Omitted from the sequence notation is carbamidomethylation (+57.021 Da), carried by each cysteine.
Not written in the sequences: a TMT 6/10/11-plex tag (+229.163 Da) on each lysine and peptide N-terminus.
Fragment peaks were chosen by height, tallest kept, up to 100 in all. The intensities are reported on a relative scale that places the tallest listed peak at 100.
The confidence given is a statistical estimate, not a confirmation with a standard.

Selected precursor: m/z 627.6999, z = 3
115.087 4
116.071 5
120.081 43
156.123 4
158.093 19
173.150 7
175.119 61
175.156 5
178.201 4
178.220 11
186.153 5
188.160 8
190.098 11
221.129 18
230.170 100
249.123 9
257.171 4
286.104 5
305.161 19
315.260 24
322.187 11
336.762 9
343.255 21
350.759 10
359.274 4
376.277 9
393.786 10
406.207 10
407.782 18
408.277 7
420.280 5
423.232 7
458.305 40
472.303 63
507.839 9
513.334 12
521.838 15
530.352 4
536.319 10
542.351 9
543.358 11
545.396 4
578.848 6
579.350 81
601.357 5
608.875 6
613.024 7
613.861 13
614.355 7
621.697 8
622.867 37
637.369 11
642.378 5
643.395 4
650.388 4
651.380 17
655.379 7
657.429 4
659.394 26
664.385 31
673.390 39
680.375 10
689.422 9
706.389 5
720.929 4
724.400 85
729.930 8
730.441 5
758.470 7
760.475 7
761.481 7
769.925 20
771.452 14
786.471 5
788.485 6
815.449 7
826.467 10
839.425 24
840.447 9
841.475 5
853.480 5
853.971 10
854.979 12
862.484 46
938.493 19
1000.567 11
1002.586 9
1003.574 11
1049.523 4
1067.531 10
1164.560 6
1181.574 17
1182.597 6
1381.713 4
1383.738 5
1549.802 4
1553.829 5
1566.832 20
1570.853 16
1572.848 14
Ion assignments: imm F at 120.081, y1-NH3 at 158.093, y1 at 175.119, internal-TF-CO at 221.129, tag ion at 230.170, internal-TF at 249.123, y2-NH3 at 305.161, a1 at 315.260, y2 at 322.187, b1 at 343.255, b2^2 at 350.759, y3-NH3 at 406.207, b3^2 at 407.782, y3 at 423.232, b4^2 at 472.303, b5^2 at 521.838, y4 at 536.319, b6^2 at 579.350, b7-H2O^2 at 613.861, b7-NH3^2 at 614.355, parent-H2O^3 at 621.697, b7^2 at 622.867, y5 at 637.369, b8-H2O^2 at 664.385, b8^2 at 673.390, y6-H2O at 706.389, b9-H2O^2 at 720.929, y6 at 724.400, b9^2 at 729.930, y11^2 at 769.925, b10-H2O^2 at 771.452, y7 at 839.425, y8 at 938.493, y9-H2O at 1049.523, y9 at 1067.531, y10-NH3 at 1164.560, y10 at 1181.574
Call: IKNEVDSTLTFR
ID confidence: confident, 99%
Chemical formula: C78[13C]8H143N19[15N]2O25 | Monoisotopic mass: 1880.0773 Da | Source protein: Succinate dehydrogenase [ubiquinone] iron-sulfur subunit, mitochondrial (Sdhb, Q9CQA3) | Location: 81-92 | Taxon: Mus musculus

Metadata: The sample was obtained from Mus musculus. The study asks what unique and redundant roles obscurin and its homolog Obsl1 play in skeletal muscle, using obscurin knockout, muscle-specific Obsl1 knockout and double knockout mice. Tibialis anterior and soleus muscle proteomes were compared between control and knockout genotypes using isobaric labelling with all genotypes multiplexed in one set per muscle. Sample details: run type: fraction series; material: tibialis anterior muscle. Proteolytic enzyme: trypsin. Acquisition: HCD on LTQ Orbitrap Elite.